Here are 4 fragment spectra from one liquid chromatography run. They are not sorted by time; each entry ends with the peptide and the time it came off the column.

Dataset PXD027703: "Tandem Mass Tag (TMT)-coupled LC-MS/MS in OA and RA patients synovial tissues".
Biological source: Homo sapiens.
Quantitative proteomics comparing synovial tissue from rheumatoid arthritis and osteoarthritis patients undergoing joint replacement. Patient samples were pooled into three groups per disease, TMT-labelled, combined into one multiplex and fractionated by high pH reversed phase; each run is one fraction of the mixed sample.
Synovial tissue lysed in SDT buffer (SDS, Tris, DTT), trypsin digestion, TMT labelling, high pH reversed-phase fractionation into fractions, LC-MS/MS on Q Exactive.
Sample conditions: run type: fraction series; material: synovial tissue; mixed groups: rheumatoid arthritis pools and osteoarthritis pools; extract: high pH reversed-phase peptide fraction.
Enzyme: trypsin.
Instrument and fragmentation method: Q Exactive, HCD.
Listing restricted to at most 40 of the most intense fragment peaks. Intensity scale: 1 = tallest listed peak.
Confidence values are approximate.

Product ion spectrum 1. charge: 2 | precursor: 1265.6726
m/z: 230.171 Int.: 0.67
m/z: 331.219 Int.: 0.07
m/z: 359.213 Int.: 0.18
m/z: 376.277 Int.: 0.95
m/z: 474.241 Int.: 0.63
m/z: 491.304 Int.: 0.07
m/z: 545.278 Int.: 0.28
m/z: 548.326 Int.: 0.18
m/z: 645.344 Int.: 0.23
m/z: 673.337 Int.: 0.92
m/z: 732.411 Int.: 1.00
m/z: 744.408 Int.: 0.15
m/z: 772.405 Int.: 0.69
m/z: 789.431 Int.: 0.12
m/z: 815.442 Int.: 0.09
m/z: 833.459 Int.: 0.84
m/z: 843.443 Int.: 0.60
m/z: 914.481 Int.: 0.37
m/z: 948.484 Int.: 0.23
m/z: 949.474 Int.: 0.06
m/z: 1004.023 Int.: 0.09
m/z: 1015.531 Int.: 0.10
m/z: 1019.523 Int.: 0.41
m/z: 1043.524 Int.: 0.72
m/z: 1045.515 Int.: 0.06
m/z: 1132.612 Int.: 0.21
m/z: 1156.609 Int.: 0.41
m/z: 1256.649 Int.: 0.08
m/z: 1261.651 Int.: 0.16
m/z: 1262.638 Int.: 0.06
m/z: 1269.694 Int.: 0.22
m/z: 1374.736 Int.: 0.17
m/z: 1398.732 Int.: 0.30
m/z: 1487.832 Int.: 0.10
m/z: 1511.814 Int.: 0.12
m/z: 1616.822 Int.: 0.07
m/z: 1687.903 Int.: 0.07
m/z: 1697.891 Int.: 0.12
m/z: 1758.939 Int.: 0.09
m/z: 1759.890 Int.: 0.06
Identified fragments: 230.171 = tag ion, 331.219 = a1, 359.213 = b1, 376.277 = y1, 474.241 = b2, 491.304 = y2, 545.278 = b3, 548.326 = y3, 645.344 = a4, 673.337 = b4, 732.411 = y5, 744.408 = y12^2, 772.405 = b5, 815.442 = y6-H2O, 833.459 = y6, 843.443 = b6, 914.481 = b7, 948.484 = y7, 1015.531 = a8, 1019.523 = y8, 1043.524 = b8, 1132.612 = y9, 1156.609 = b9, 1261.651 = y10, 1269.694 = b10, 1374.736 = y11, 1398.732 = b11, 1487.832 = y12, 1511.814 = b12, 1687.903 = y14, 1697.891 = b14, 1758.939 = y15
Call: (+229.16)-EDAQVAAEILEIADTPSGDK(+229.16)
Posterior probability: 0.99
Retention time: 52.5 min

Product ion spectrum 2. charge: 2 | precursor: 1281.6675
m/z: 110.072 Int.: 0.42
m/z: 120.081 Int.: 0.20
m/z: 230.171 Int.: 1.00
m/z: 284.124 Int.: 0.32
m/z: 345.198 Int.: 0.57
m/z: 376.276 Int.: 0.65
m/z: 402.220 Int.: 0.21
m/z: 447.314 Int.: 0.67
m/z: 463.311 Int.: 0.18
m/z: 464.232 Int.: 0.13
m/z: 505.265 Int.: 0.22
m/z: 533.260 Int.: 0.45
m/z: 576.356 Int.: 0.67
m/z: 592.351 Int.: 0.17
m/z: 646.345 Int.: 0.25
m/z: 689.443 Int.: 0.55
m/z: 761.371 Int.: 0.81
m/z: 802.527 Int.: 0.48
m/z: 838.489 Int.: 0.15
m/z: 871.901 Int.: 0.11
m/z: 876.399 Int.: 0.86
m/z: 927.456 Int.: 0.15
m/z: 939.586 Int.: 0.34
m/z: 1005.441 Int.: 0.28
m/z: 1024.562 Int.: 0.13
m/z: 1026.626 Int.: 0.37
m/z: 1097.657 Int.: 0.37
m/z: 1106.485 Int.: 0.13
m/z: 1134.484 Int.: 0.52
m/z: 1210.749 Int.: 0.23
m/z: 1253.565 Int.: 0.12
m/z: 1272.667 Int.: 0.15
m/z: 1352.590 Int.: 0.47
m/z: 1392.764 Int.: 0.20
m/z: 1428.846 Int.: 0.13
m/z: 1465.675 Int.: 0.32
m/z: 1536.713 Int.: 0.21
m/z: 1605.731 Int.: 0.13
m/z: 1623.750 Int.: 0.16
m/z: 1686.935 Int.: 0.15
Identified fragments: 110.072 = immonium H, 120.081 = immonium F, 230.171 = tag ion, 345.198 = b1, 376.276 = y1, 402.220 = b2, 447.314 = y2, 505.265 = a3, 533.260 = b3, 576.356 = y3, 646.345 = b4, 689.443 = y4, 761.371 = b5, 802.527 = y5, 871.901 = b14-H2O^2, 876.399 = b6, 939.586 = y6, 1005.441 = b7, 1026.626 = y7, 1097.657 = y8, 1106.485 = a8, 1134.484 = b8, 1210.749 = y9, 1272.667 = parent-H2O^2, 1352.590 = b10, 1428.846 = y11, 1465.675 = b11, 1536.713 = b12, 1605.731 = b13-H2O, 1623.750 = b13, 1686.935 = y13
Call: (+229.16)-DGMLDDEEFALASHLIEAK(+229.16)
Posterior probability: 0.99
Retention time: 55.0 min

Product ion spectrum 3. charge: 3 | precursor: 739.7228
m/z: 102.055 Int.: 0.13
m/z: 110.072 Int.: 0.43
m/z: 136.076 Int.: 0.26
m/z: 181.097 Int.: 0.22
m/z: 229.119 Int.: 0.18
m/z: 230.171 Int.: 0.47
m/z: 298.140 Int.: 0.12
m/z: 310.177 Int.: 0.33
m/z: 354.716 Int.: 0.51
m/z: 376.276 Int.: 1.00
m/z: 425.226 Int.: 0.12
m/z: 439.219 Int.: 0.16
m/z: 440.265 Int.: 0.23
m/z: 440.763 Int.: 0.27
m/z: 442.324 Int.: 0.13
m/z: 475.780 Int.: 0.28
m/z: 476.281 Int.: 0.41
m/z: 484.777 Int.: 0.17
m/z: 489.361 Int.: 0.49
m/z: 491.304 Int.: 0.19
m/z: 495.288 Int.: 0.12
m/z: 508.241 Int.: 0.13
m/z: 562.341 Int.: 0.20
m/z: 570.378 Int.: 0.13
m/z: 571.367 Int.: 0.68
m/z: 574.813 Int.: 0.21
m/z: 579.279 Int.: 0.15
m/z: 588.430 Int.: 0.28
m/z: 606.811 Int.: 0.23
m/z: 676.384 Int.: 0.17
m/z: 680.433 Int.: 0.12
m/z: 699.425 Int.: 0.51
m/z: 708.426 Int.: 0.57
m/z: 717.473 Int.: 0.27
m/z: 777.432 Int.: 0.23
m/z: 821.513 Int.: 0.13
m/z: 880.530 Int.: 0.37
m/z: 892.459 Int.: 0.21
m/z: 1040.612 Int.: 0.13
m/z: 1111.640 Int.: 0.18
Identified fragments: 102.055 = immonium E, 110.072 = immonium H, 229.119 = internal DL, 230.171 = tag ion, 354.716 = b4^2, 376.276 = y1, 442.324 = b2, 484.777 = b6^2, 491.304 = y2, 562.341 = y3, 571.367 = b3, 606.811 = b8^2, 676.384 = y4, 680.433 = a4, 708.426 = b4, 777.432 = y5, 821.513 = b5, 892.459 = y6
Call: (+229.16)-VIEHIM(+15.99)EDLDTNADK(+229.16)
Posterior probability: 0.99
Retention time: 40.3 min

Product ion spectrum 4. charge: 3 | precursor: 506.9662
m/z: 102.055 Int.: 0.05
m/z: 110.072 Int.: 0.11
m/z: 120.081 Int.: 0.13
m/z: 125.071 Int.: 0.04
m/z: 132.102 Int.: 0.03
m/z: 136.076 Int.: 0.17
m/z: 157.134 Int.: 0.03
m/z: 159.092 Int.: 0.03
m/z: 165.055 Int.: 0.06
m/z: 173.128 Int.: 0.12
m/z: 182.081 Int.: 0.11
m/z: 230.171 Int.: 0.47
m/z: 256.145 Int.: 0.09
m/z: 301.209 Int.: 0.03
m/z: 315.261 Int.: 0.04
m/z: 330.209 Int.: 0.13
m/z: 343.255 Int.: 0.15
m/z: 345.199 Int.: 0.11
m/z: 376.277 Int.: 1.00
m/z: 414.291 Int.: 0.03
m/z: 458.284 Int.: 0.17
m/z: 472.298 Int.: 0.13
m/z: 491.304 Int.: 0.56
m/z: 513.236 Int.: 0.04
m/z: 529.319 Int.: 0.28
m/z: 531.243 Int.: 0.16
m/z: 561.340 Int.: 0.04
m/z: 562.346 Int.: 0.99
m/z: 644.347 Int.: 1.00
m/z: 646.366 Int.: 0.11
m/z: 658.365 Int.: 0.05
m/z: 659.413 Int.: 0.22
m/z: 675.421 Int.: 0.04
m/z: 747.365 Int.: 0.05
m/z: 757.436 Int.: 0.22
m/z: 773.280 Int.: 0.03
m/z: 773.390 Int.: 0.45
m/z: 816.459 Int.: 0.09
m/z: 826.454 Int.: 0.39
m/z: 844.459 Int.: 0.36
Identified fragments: 102.055 = immonium E, 230.171 = tag ion, 315.261 = a1, 343.255 = b1, 376.277 = y1, 472.298 = b2, 491.304 = y2, 529.319 = b3, 562.346 = y3, 644.347 = b4, 675.421 = y4, 757.436 = b5, 826.454 = b6-H2O, 844.459 = b6
Call: (+229.16)-LEGDLSLADK(+229.16)
Posterior probability: 0.99
Retention time: 36.6 min